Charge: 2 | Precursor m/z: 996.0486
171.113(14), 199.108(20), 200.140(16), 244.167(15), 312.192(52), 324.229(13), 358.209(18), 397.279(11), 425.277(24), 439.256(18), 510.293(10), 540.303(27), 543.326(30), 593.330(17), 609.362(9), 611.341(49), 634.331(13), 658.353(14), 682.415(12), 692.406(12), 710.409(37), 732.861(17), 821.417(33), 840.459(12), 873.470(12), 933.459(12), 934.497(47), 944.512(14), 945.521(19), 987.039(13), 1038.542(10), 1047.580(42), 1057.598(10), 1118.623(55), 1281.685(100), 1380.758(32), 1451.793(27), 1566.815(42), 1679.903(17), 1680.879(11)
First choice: TPIIDAVYAILYDGKNPK, probability 0.99
PTMs: none | Chemical formula: C93H147N21O27 | Calculated monoisotopic mass: 1990.0775 Da | Precursor error: +2.6 ppm | Bond coverage: 15 of 17 | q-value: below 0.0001 | Source protein: Glycerol-3-phosphate dehydrogenase (Celly_1103, F0RFI4) | Position in protein: 305-322 | Taxon: Cellulophaga lytica | Residues whose order the peaks leave open: G14-K15, P17-K18
Peaks accounted for:
171.113(14) (a2), 199.108(20) (b2), 200.140(16) (?), 244.167(15) (y2), 312.192(52) (b3), 324.229(13) (int PII), 358.209(18) (y3), 397.279(11) (a4), 425.277(24) (b4), 439.256(18) (int PIID), 510.293(10) (int PIIDA), 540.303(27) (b5), 543.326(30) (y5), 593.330(17) (b6-H2O), 609.362(9) (int PIIDAV), 611.341(49) (b6), 634.331(13) (?), 658.353(14) (y6), 682.415(12) (a7), 692.406(12) (b7-H2O), 710.409(37) (b7), 732.861(17) (?), 821.417(33) (y7), 840.459(12) (y15 2+), 873.470(12) (b8), 933.459(12) (?), 934.497(47) (y8), 944.512(14) (b9), 945.521(19) (y17 2+), 987.039(13) (parent-H2O 2+), 1038.542(10) (?), 1047.580(42) (y9), 1057.598(10) (b10), 1118.623(55) (y10), 1281.685(100) (y11), 1380.758(32) (y12), 1451.793(27) (y13), 1566.815(42) (y14), 1679.903(17) (y15), 1680.879(11) (?)

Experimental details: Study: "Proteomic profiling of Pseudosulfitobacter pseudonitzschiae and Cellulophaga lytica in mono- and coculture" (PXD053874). The study's record names Cellulophaga lytica and Pseudosulfitobacter pseudonitzschiae. Experimental condition: material: cells from agar colonies; medium: RMAR agar (1.2% agar). The enzyme used for digestion was trypsin. Instrument: Orbitrap Exploris 480, HCD.